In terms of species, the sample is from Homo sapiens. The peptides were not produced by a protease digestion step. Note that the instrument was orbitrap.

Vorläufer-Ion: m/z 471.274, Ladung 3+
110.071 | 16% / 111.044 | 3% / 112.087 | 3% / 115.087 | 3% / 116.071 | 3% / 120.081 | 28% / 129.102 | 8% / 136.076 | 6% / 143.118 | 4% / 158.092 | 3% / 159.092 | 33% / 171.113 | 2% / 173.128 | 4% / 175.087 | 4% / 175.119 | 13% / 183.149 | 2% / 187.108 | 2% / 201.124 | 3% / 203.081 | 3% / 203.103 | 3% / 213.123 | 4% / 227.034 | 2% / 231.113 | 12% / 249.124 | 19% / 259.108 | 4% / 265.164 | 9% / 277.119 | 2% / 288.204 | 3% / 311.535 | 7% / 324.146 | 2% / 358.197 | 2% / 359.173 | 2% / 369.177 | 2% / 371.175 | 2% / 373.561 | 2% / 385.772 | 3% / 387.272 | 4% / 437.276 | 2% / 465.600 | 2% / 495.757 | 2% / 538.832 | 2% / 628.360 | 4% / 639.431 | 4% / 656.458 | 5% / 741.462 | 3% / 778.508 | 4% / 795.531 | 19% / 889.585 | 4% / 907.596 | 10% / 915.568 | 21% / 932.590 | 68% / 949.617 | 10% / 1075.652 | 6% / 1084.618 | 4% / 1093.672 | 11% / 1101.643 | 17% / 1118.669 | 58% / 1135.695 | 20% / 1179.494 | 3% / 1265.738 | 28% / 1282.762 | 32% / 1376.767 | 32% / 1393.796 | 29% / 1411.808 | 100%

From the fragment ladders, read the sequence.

In neutral form, the 3+ precursor at m/z 471.274 has a mass of 1410.800 Da.

The y series is read from the C-terminus and starts from water plus a proton (19.018):
y1 175.119: +156.101 = R
y2 288.204: +113.085 = L/I
y3 387.272: +99.068 = V
y5 656.458: +269.186 = a gap that could be L/I + R
y7 949.617: +293.159 = a gap that could be H + R
y8 1135.695: +186.078 = W
y9 1282.762: +147.067 = F
Going from the last y ion to the whole peptide (MH+): 129.05 = E

What the steps support is EFW<gap 293.159><gap 269.186>VLR; they leave the rest open. L = Leu or Ile.

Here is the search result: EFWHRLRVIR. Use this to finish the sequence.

293.159: HR, 293.160 by calculation
269.186: LR, 269.185 by calculation
Peptide mass: 1410.800 Da (calculated).

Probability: 99%
Peak annotations:
  175.119 y1 +R
  288.204 y2 +I
  387.272 y3 +V
  656.458 y5 +LR
  949.617 y7 +HR
  1135.695 y8 +W
  1282.762 y9 +F
  277.119 b2 +EF
  158.092 y1-NH3
  639.431 y5-NH3
  795.531 y6-NH3
  932.590 y7-NH3
  1118.669 y8-NH3
  1265.738 y9-NH3
  259.108 b2-H2O
  249.124 a2
  465.600 prec-NH3+++
  1411.808 prec
  324.146 WH internal
  110.071 H immonium
  112.087 R-NH3 immonium
  120.081 F immonium
  159.092 W immonium